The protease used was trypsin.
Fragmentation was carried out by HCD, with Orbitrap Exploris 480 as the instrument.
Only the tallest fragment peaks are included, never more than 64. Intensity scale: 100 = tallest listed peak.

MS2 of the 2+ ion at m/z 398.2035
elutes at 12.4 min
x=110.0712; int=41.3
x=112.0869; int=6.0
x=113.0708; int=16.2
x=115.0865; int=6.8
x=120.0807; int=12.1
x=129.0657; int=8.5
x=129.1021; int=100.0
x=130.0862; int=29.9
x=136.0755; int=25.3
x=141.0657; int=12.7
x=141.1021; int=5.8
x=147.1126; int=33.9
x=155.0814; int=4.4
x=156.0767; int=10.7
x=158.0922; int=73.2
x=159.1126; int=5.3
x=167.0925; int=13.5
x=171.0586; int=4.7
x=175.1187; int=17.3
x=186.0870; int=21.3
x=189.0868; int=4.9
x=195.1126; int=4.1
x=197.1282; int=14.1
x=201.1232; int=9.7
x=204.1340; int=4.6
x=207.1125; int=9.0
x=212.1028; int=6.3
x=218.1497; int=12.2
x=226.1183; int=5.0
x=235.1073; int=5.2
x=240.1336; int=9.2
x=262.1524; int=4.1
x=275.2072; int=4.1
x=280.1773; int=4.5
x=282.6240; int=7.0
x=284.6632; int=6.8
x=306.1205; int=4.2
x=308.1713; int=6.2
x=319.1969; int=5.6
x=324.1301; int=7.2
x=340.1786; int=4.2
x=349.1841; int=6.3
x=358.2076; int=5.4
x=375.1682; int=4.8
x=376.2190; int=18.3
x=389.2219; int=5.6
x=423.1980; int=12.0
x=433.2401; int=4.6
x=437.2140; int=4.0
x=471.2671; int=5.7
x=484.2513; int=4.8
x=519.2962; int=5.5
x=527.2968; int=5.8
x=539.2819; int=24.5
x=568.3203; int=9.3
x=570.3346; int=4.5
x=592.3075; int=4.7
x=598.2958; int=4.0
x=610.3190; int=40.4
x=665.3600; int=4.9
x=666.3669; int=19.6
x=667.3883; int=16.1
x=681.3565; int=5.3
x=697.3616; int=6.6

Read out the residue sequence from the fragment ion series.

Precursor record: m/z 398.2035 | charge 2+ | neutral mass 794.392 Da.

Reading from the C-terminal end, the y series starts at water plus a proton (19.018):
y1 147.1126: +128.0948 = K
y2 218.1497: +71.0371 = A
y3 319.1969: +101.0472 = T
y4 376.2190: +57.0221 = G
y5 539.2819: +163.0629 = Y
y6 610.3190: +71.0371 = A
y7 681.3565: +71.0375 = A
What remains between the final y ion and the whole peptide (MH+)? 114.04 = G with the terminal +57.02

(cam)-GAAYGTAK is the matched peptide, and its calculated mass is 794.392 Da.

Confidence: probable, 90%
Labelled peaks:
147.11 → y1
218.15 → y2
319.20 → y3
376.22 → y4
539.28 → y5
610.32 → y6
681.36 → y7
186.09 → b2
129.10 → y1-18
130.09 → y1-17
201.12 → y2-17
358.21 → y4-18
592.31 → y6-18
158.09 → a2
136.08 → Imm-Y